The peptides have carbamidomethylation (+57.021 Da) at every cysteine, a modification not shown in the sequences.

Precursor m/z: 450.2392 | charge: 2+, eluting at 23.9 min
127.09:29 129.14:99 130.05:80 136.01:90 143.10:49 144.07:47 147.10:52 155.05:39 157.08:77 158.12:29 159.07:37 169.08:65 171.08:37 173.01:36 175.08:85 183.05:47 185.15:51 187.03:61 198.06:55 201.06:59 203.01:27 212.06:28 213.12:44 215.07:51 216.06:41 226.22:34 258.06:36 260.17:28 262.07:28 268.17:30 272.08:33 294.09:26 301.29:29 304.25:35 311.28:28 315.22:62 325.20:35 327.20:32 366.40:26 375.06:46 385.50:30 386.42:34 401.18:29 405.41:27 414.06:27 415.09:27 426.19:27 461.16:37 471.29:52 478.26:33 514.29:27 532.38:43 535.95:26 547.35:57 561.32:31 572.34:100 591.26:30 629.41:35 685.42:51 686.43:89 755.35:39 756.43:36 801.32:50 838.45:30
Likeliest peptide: KEGAAGNPR - 0.90
Modifications: none
Elemental formula: C36H62N14O13
Error: +2.0 ppm
Bonds covered: 4 of 8
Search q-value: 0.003
Protein: Adaptin ear-binding coat-associated protein 2 (NECAP2, Q9NVZ3)
Location: 168-176
Organism: Homo sapiens
Measured neutral mass: 898.464 Da
Order not shown by the fragments: K1-E2, A4-N7
Assignments: [(175.08, "y1"), (272.08, "y2"), (258.06, "b2"), (315.22, "b3"), (157.08, "y1-H2O"), (426.19, "y4-NH3"), (514.29, "y5 or b6")]

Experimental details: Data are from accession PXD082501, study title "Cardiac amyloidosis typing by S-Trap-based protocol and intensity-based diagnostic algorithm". The material is from Homo sapiens. Sample details: material: endomyocardial biopsy, amyloid-rich microdissected area; clinical group: cardiac amyloidosis; extract: S-Trap tryptic digest. Digestion was done with trypsin. The peptide ions were fragmented by HCD; the mass spectrometer was Orbitrap Fusion. Low-resolution MS/MS; allow 0.5 m/z on fragment masses.